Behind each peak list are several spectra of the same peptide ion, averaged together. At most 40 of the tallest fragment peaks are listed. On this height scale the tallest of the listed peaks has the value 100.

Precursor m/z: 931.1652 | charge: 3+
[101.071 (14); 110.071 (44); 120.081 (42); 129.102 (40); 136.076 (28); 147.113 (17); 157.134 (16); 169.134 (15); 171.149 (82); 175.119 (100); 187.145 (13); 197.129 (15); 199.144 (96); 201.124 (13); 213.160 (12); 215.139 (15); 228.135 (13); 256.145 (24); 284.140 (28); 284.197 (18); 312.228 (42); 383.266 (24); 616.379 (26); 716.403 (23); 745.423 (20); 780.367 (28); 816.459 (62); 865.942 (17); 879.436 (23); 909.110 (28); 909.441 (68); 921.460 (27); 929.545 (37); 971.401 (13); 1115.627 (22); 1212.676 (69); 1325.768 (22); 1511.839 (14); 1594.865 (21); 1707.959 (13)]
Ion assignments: y1 +R 175.119 | y5 616.379 | y6 +E 745.423 | y7 +A 816.459 | y8 +I 929.545 | y9 +W 1115.627 | y10 +P 1212.676 | y11 +L 1325.768 | y13 +AD 1511.839 | b2 +VV 199.144 | b3 +L 312.228 | b4 +A 383.266 | y14-CH4SO 1594.865 | y15-CH4SO 1707.959 | a2 171.149 | internal SI 201.124 | internal VL 213.160 | internal PW-CO 256.145 | internal PW 284.140 | internal VLA 284.197 | imm(Q) 101.071 | imm(H) 110.071
Suggested sequence: VVLAIANDSHLM[+15.9949]ADLPWIAESIQLR
Certainty: 99%
Mods: oxidation on M12 | Chemical formula: C125H203N33O37S | Calculated mass: 2790.4738 Da | Source protein: Phosphoenolpyruvate carboxylase (ppc, P00864) | Location: 808-832 | Taxon: Escherichia coli

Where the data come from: The sample under study is from Escherichia coli. Peptides were fragmented with HCD.